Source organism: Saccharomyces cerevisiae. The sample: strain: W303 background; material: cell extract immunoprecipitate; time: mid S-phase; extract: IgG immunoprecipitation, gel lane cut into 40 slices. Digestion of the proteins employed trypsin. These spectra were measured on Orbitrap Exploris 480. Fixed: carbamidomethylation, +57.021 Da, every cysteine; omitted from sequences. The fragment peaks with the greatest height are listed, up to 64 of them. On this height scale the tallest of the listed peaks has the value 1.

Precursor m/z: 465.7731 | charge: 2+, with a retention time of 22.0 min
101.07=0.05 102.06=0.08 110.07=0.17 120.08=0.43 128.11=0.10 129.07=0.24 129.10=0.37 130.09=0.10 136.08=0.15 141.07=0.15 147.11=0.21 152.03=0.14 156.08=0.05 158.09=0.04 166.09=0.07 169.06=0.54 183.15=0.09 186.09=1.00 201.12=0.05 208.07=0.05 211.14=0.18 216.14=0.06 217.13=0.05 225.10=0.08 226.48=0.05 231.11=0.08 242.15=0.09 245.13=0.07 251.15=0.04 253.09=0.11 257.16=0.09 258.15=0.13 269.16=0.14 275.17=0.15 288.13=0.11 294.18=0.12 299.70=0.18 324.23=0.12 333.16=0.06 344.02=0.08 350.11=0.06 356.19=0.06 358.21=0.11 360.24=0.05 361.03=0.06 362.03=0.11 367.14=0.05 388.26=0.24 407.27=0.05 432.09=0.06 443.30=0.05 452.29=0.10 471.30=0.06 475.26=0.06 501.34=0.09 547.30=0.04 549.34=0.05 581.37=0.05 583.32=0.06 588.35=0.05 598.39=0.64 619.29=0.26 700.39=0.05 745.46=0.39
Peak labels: 147.11 y1 +K, 275.17 y2 +Q, 388.26 y3 +L, 501.34 y4 +L, 598.39 y5 +P, 299.70 y5 2+, 745.46 y6 +F, 186.09 b2 +GQ, 333.16 b3 +F, 129.10 y1-H2O, 130.09 y1-NH3, 257.16 y2-H2O, 258.15 y2-NH3, 581.37 y5-NH3, 169.06 b2-NH3, 158.09 a2, 183.15 internal-PL-CO, 211.14 internal-PL, 217.13 internal-FP-CO, 242.15 internal-LQ, 245.13 internal-FP, 324.23 internal-PLL, 358.21 internal-FPL, 452.29 internal-PLLQ, 471.30 internal-FPLL, 101.07 immonium Q, 120.08 immonium F
Suggested sequence: GQFPLLQK 99%
PTMs: none; Chemical formula: C44H71N11O11; Precursor error: -1.9 ppm; Share of listed intensity explained: 63%; Protein: Protein DIA2 (DIA2, Q08496); Position in protein: 449-456; Species: Saccharomyces cerevisiae; Order not shown by the fragments: G1-Q2